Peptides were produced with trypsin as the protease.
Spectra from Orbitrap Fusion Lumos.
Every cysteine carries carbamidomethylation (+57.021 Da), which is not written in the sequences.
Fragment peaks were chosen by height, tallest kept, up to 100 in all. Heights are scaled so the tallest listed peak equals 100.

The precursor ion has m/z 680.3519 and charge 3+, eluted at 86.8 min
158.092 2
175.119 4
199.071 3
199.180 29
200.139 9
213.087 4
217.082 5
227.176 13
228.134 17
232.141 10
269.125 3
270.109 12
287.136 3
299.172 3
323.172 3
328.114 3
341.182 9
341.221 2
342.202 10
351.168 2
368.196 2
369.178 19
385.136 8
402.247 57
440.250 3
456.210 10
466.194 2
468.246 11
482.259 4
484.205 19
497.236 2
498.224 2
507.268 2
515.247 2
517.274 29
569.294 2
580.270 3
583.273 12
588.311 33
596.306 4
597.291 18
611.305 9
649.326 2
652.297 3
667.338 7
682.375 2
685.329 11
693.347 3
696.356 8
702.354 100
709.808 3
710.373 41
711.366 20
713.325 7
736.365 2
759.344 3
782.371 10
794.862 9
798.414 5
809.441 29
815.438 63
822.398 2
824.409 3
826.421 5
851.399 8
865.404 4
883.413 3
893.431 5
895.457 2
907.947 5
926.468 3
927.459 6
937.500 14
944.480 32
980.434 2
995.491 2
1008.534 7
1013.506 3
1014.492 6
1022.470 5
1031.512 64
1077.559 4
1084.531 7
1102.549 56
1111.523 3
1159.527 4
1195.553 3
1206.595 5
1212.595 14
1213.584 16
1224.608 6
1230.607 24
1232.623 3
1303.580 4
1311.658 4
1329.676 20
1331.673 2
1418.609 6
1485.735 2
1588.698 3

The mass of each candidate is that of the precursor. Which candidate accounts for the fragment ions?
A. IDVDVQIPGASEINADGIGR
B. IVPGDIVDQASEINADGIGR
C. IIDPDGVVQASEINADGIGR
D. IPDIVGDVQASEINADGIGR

Candidate C, IIDPDGVVQASEINADGIGR.

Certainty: almost certain, 99%
Fragment ions:
  158.092 y1-NH3+
  175.119 y1+
  199.071 SE-H2O internal
  199.180 a2+
  200.139 VQ-CO internal
  213.087 DP internal
  217.082 SE internal
  227.176 b2+
  228.134 VQ internal
  232.141 y2+
  269.125 QAS-H2O internal
  270.109 PDG internal
  287.136 QAS internal
  299.172 VQA internal
  328.114 DPD internal
  342.202 b3+
  369.178 PDGV internal
  385.136 DPDG internal
  402.247 y4+
  468.246 PDGVV internal
  517.274 y5+
  588.311 y6+
  596.306 PDGVVQ internal
  611.305 b6+
  682.375 a7+
  685.329 y7-NH3+
  702.354 y7+
  710.373 b7+
  798.414 y8-NH3+
  809.441 b8+
  815.438 y8+
  926.468 y9-H2O+
  927.459 y9-NH3+
  937.500 b9+
  944.480 y9+
  1008.534 b10+
  1013.506 y10-H2O+
  1014.492 y10-NH3+
  1031.512 y10+
  1077.559 b11-H2O+
  1084.531 y11-H2O+
  1102.549 y11+
  1206.595 b12-H2O+
  1212.595 y12-H2O+
  1213.584 y12-NH3+
  1224.608 b12+
  1230.607 y12+
  1311.658 y13-H2O+
  1329.676 y13+